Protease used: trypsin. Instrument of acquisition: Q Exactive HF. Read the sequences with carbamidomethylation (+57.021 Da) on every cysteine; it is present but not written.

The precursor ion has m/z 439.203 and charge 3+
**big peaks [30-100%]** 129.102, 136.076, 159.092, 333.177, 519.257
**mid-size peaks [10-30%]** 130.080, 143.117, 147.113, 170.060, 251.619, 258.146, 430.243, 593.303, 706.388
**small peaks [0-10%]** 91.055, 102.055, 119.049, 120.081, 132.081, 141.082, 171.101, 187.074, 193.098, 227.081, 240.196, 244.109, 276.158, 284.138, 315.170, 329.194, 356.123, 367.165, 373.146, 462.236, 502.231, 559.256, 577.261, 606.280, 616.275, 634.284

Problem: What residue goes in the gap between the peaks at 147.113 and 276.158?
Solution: A gap of 129.045 fits glutamate (E), residue mass 129.043.

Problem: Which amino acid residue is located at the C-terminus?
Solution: K, that is, lysine.

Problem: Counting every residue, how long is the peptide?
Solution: The peptide has 11 residues.

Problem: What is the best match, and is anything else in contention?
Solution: KFGEDGYWGEK (prob. 0.99)

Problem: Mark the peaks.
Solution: 102.055 -> Imm-E | 120.081 -> Imm-F | 129.102 -> y_1-H2O | 136.076 -> Imm-Y | 147.113 -> y_1 | 159.092 -> Imm-W | 244.109 -> internal WG | 251.619 -> y_4-NH3^2 | 258.146 -> y_2-H2O | 276.158 -> y_2 | 315.170 -> y_3-H2O | 333.177 -> y_3 | 462.236 -> b_4 | 502.231 -> y_4-NH3 | 519.257 -> y_4 | 559.256 -> b_5-H2O | 577.261 -> b_5 | 616.275 -> b_6-H2O | 634.284 -> b_6
Probably mixed in: GLLYTGPR (2+, m/z 438.75): 329.194 -> y_3 | 430.243 -> y_4 | 593.303 -> y_5 | 706.388 -> y_6